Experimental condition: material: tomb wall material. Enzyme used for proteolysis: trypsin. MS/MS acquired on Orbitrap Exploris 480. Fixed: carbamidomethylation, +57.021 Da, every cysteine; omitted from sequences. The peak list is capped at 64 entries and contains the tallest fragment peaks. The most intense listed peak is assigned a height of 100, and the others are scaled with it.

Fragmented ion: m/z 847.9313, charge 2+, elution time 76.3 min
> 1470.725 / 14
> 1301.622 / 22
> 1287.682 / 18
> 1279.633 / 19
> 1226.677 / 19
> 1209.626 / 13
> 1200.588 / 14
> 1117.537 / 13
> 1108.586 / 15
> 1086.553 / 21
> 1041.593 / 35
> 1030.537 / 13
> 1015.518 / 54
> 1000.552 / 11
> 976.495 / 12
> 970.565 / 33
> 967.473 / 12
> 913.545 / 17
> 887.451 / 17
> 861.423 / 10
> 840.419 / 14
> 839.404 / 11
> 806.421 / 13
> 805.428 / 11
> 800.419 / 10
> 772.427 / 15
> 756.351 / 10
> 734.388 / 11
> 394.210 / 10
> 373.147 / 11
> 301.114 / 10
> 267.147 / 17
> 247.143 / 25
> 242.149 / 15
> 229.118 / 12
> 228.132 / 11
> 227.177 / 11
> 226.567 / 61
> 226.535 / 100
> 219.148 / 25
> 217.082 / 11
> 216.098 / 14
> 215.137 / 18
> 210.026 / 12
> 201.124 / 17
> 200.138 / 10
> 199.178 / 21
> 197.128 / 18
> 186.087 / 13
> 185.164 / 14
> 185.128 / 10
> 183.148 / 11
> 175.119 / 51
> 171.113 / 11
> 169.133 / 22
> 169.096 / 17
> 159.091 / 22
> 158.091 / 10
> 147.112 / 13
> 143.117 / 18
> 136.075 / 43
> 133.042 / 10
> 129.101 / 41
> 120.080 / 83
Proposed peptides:
1. VFFTNAGADAVENAIR (0.99)
Theoretical neutral mass: 1693.8424 Da; Precursor error: +3.3 ppm; Intensity explained: 28%; Cleavages seen: 8 of 15; Measured neutral mass: 1693.848 Da
Fragment matches:
mz,ion
120.08,imm(F)
158.09,y1-NH3
175.12,y1
219.15,a2
247.14,b2
394.21,b3
772.43,y7
839.40,p-NH3++
887.45,y8
1015.52,y10
1086.55,y11
1200.59,y12
1301.62,y13